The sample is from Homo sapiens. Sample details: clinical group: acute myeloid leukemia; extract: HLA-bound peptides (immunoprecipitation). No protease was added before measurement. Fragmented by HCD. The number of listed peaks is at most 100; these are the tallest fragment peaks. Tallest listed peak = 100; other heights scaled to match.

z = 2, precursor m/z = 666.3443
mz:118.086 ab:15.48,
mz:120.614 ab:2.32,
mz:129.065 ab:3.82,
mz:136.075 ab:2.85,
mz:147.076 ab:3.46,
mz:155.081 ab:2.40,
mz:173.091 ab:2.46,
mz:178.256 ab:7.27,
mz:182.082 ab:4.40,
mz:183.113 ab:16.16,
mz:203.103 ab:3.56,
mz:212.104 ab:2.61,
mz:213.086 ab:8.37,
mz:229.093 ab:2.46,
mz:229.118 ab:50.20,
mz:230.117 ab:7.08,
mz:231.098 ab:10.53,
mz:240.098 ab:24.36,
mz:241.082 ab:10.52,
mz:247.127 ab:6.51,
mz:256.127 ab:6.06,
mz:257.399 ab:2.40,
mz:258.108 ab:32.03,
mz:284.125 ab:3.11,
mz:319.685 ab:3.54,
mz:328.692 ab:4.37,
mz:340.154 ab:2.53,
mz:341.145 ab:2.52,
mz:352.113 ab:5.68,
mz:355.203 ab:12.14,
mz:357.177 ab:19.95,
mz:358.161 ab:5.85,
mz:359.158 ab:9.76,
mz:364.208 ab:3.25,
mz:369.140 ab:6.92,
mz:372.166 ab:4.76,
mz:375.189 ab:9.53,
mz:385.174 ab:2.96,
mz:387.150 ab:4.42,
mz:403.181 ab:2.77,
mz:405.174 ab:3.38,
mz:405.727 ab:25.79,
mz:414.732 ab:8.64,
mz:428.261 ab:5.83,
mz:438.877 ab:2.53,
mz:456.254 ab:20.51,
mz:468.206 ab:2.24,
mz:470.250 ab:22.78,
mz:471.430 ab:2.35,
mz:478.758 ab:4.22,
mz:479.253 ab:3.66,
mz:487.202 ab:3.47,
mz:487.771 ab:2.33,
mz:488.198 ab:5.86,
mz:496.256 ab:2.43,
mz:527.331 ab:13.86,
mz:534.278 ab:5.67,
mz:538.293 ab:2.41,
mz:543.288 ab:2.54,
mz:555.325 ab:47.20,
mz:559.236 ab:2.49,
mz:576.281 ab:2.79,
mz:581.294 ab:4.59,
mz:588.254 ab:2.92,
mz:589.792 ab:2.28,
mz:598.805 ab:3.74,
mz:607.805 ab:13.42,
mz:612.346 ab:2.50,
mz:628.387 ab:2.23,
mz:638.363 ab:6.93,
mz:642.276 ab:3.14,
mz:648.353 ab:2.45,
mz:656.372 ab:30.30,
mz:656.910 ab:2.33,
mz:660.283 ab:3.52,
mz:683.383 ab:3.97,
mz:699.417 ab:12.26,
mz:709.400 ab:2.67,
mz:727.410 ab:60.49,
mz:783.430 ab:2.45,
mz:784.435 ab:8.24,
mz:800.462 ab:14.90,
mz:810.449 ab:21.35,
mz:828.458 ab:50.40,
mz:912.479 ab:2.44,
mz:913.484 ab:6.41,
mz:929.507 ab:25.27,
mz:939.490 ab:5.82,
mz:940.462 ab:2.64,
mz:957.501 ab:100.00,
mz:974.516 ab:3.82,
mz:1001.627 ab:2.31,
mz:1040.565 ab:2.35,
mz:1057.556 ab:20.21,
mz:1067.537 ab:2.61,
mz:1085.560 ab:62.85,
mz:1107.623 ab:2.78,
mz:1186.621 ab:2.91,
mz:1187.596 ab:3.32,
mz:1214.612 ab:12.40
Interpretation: REGIVTATEQEV
P(correct): 0.99
PTMs: none
Share of listed intensity explained: 81%
Backbone bonds with an ion: 8 of 11
Species: Homo sapiens
Measured neutral mass: 1330.674 Da
Peak annotations: 118.086 [y1+], 247.127 [y2+], 375.189 [y3+], 456.254 [b4+], 555.325 [b5+], 656.372 [b6+], 328.692 [b6++], 727.410 [b7+], 364.208 [b7++], 828.458 [b8+], 414.732 [b8++], 957.501 [b9+], 479.253 [b9++], 1085.560 [b10+], 543.288 [b10++], 1214.612 [b11+], 607.805 [b11++], 229.118 [y2-H2O+], 357.177 [y3-H2O+], 358.161 [y3-NH3+], 487.202 [y4-NH3+], 588.254 [y5-NH3+], 538.293 [b5-NH3+], 638.363 [b6-H2O+], 319.685 [b6-H2O++], 709.400 [b7-H2O+], 355.203 [b7-H2O++], 810.449 [b8-H2O+], 405.727 [b8-H2O++], 939.490 [b9-H2O+], 940.462 [b9-NH3+], 470.250 [b9-H2O++], 1067.537 [b10-H2O+], 534.278 [b10-H2O++], 598.805 [b11-H2O++], 428.261 [a4+], 527.331 [a5+], 699.417 [a7+], 800.462 [a8+], 929.507 [a9+], 155.081 [internal-TA-H2O], 173.091 [internal-TA], 203.103 [internal-TE-CO], 213.086 [internal-TE-H2O], 231.098 [internal-TE], 240.098 [internal-EQ-H2O], 258.108 [internal-EQ], 341.145 [internal-TEQ-H2O], 359.158 [internal-TEQ], 369.140 [internal-EQE-H2O], 387.150 [internal-EQE], 403.181 [internal-TATE], 488.198 [internal-TEQE]